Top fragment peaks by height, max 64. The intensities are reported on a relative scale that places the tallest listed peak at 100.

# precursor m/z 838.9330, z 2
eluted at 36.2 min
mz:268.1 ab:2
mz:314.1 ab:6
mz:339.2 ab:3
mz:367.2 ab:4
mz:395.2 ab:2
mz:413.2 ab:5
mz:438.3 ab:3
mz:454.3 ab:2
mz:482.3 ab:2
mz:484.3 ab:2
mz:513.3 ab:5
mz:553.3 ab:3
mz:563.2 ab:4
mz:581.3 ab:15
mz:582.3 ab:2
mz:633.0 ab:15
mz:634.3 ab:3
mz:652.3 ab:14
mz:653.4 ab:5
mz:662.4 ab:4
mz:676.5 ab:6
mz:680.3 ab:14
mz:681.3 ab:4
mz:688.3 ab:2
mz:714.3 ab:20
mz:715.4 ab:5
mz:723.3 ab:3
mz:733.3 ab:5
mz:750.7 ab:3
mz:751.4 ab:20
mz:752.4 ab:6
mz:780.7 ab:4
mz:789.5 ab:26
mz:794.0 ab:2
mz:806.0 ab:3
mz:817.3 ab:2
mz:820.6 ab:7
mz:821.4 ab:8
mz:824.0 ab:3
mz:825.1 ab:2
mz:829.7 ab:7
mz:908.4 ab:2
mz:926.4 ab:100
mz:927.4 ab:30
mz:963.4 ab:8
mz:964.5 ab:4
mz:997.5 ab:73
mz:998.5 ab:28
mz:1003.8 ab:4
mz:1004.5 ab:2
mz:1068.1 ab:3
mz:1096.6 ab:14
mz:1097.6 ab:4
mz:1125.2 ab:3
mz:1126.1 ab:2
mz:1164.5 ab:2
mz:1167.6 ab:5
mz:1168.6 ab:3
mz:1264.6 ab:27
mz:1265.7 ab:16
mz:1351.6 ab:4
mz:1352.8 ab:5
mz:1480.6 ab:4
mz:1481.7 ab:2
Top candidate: VPESPAVAPDGGSPAAVR
Estimated probability: 99%
Formula: C72H117N21O25
Calculated monoisotopic mass: 1675.8529 Da
Precursor mass error: -0.9 ppm
Bond coverage: 10 of 17
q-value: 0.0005
Assignments: 395.2 -> b4-H2O, 413.2 -> b4, 482.3 -> a5, 513.3 -> y5, 553.3 -> a6, 563.2 -> b6-H2O, 581.3 -> b6, 633.0 -> y14²⁺, 652.3 -> a7, 662.4 -> b7-H2O, 676.5 -> y15²⁺, 680.3 -> b7, 681.3 -> b7 13C, 714.3 -> y8, 715.4 -> y8 13C, 723.3 -> a8, 733.3 -> b8-H2O, 751.4 -> b8, 752.4 -> b8 13C, 789.5 -> y17²⁺, 908.4 -> y10-H2O, 926.4 -> y10, 927.4 -> y10 13C, 963.4 -> b10, 964.5 -> b10 13C, 997.5 -> y11, 998.5 -> y11 13C, 1096.6 -> y12, 1097.6 -> y12 13C, 1164.5 -> b13, 1167.6 -> y13, 1168.6 -> y13 13C, 1264.6 -> y14, 1265.7 -> y14 13C, 1351.6 -> y15, 1352.8 -> y15 13C, 1480.6 -> y16, 1481.7 -> y16 13C

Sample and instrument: Proteolysis: trypsin. Acquired on LTQ Orbitrap Velos with CID. The fragment scans are low resolution (about ±0.5 m/z).